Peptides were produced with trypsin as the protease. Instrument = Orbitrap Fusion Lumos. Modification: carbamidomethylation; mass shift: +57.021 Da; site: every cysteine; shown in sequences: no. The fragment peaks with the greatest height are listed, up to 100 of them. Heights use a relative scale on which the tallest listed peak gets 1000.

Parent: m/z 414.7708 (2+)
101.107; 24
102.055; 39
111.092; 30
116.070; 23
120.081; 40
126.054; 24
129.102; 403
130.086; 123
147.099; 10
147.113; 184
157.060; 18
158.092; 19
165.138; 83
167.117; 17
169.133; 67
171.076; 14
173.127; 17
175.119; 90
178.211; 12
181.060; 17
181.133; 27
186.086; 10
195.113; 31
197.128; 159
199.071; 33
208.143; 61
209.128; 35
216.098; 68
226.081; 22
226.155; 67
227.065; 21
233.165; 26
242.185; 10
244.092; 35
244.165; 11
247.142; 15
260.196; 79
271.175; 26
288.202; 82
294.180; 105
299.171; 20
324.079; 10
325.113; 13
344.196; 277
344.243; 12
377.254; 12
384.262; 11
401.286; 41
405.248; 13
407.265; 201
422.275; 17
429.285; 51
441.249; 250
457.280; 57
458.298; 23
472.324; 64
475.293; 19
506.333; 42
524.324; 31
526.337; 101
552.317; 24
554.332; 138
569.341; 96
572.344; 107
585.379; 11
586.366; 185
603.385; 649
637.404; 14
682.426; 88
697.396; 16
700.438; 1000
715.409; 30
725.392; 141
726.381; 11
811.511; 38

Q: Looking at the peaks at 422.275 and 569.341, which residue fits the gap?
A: The separation is 147.066, consistent with phenylalanine (F) at residue mass 147.068.

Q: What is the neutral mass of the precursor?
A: 827.527 Da; that is (m/z − 1.00728) times 2.

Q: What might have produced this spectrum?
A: KPPVFLK
Estimated probability: 99%

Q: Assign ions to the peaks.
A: [(101.107, "a1"), (120.081, "Imm-F"), (129.102, "y1-18"), (130.086, "y1-17"), (147.113, "y1"), (167.117, "internal PP-28"), (169.133, "internal PV-28"), (195.113, "internal PP"), (197.128, "internal PV"), (208.143, "b2-18"), (209.128, "b2-17"), (226.155, "b2"), (242.185, "y2-18"), (247.142, "internal VF"), (260.196, "y2"), (294.180, "internal PPV"), (344.196, "internal PVF"), (405.248, "b4-17"), (407.265, "y3"), (422.275, "b4"), (441.249, "internal PPVF"), (457.280, "internal PVFL"), (506.333, "y4"), (552.317, "b5-17"), (554.332, "internal PPVFL"), (569.341, "b5"), (603.385, "y5"), (682.426, "b6"), (700.438, "y6")]